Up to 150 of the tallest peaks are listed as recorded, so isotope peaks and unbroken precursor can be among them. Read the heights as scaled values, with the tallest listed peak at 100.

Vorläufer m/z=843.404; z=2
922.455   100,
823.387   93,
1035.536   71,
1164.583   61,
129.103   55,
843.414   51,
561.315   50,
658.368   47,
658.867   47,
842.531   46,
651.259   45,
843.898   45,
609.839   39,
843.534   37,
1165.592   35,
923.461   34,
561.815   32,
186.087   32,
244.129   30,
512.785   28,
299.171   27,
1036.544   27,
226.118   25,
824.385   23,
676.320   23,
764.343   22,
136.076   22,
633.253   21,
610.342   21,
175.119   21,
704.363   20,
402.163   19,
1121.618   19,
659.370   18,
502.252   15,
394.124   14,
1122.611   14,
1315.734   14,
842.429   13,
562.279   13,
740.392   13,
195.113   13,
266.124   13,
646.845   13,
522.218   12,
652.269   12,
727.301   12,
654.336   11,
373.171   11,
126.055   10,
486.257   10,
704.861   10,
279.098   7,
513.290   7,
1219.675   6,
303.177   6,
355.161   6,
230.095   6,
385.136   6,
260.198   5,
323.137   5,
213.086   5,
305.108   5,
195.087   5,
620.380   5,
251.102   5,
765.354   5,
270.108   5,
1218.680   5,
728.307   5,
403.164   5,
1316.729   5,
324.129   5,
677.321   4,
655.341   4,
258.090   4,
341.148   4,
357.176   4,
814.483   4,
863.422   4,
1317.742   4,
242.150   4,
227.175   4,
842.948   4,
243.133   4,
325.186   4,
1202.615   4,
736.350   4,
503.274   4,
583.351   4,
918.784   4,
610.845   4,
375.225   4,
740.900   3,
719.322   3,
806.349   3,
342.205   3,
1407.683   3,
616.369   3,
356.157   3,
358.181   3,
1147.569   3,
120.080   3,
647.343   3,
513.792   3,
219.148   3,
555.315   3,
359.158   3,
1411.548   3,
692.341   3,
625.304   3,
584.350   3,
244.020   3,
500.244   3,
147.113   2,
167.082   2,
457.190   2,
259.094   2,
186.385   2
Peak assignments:
- imm(F), 120.080
- imm(Y), 136.076
- y1+, 175.119
- int EI, 243.133
- int DK, 244.129
- a2+, 251.102
- b2+, 279.098
- y2+, 303.177
- int EIV, 342.205
- int DKE-H2O, 355.161
- int DDK, 359.158
- int DKE, 373.171
- b3+, 394.124
- int DKEI, 486.257
- b4+, 522.218
- y4+, 562.279
- b5-H2O+, 633.253
- y10++, 646.845
- y10++ 13C, 647.343
- b5+, 651.259
- y5+, 676.320
- y5+ 13C, 677.321
- y11++, 704.363
- y11++ 13C, 704.861
- a6+, 736.350
- b6+, 764.343
- y6-NH3+, 806.349
- y6+, 823.387
- y6+ 13C, 824.385
- b7+, 863.422
- y7+, 922.455
- y7+ 13C, 923.461
- y8+, 1035.536
- y8+ 13C, 1036.544
- y9-NH3+, 1147.569
- y9+, 1164.583
- y9+ 13C, 1165.592
First choice: YDDKEIVFNC(+57.02)VQR
Probability correct: 0.99
PTMs: carbamidomethylation on C10
Calculated monoisotopic mass: 1684.7879 Da
Bond coverage: 10 of 12
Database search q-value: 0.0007
From protein: Glutathione S-transferase 3, mitochondrial (NEMVEDRAFT_v1g240887, A7RV33)
Precursor neutral mass: 1684.793 Da
Cleavage: one end was not made by the enzyme
Order not shown by the fragments: Y1-D2, C10-V11

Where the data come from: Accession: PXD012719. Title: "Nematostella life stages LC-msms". The sample analysed here came from Nematostella vectensis. Enzymatic digestion was performed using trypsin. How were the spectra acquired? On Q Exactive, using HCD.